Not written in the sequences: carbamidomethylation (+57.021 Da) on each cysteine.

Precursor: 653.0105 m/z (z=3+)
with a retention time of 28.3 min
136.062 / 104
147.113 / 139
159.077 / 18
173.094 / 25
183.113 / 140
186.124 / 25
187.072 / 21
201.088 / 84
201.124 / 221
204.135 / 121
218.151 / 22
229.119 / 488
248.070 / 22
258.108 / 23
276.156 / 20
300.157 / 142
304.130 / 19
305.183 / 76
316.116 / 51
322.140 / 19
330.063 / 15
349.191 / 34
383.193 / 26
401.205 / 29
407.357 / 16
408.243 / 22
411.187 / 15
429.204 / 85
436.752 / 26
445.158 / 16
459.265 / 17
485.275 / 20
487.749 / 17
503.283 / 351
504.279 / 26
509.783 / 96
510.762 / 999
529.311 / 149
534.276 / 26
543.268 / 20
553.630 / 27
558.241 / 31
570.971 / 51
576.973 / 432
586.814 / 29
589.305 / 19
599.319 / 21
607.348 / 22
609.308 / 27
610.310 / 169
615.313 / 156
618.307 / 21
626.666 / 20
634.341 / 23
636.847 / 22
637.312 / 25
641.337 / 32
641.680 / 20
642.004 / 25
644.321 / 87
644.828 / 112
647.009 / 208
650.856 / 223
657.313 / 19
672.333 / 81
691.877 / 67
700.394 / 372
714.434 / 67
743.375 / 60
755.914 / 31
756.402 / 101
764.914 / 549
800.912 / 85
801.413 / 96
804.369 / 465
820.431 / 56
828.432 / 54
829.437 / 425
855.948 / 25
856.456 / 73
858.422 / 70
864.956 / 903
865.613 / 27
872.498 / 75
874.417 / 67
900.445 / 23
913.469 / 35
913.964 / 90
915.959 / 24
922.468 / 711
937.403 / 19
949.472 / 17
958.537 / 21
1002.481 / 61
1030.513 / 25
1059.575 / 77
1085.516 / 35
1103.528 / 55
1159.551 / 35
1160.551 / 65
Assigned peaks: 147.113 = y1 +K, 276.156 = y2 +E, 529.311 = y4 +PR, 714.434 = y6 +GK, 408.243 = y7++ +T, 872.498 = y8 +G, 436.752 = y8++, 607.348 = y11++ +RGQ, 650.856 = y12++ +S, 700.394 = y13++ +V, 764.914 = y14++ +E, 829.437 = y15++ +E, 864.956 = y16++ +A, 576.973 = y16+++, 922.468 = y17++ +D, 615.313 = y17+++, 229.119 = b2 +LD, 300.157 = b3 +A, 558.241 = b5 +EE, 657.313 = b6 +V, 900.445 = b8 +SR, 1085.516 = b10 +GQ, 543.268 = b10++, 691.877 = y13-NH3++, 755.914 = y14-H2O++, 756.402 = y14-NH3++, 820.431 = y15-H2O++, 855.948 = y16-H2O++, 913.469 = y17-H2O++, 913.964 = y17-NH3++, 411.187 = b4-H2O, 201.124 = a2, 647.009 = p-H2O+++, 159.077 = int(GT), 173.094 = int(AE-CO), 186.124 = int(GK), 187.072 = int(DA), 201.088 = int(AE), 316.116 = int(DAE), 445.158 = int(DAEE)
Match: LDAEEVSRGQGTGKPREK [secure, 99%]
Mods: none
Explained intensity: 58%
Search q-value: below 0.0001
From protein: NADPH:adrenodoxin oxidoreductase, mitochondrial (Fdxr, Q61578)
Position in protein: 464-481
Protein's organism: Mus musculus
Observed mass: 1956.010 Da
Order taken from the database: G9-Q10, G13-K14, P15-R16

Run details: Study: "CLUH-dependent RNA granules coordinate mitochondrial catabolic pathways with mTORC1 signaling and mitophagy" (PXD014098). organism=Mus musculus. Proteolysis: trypsin. MS2 spectra: HCD, acquired on Q Exactive.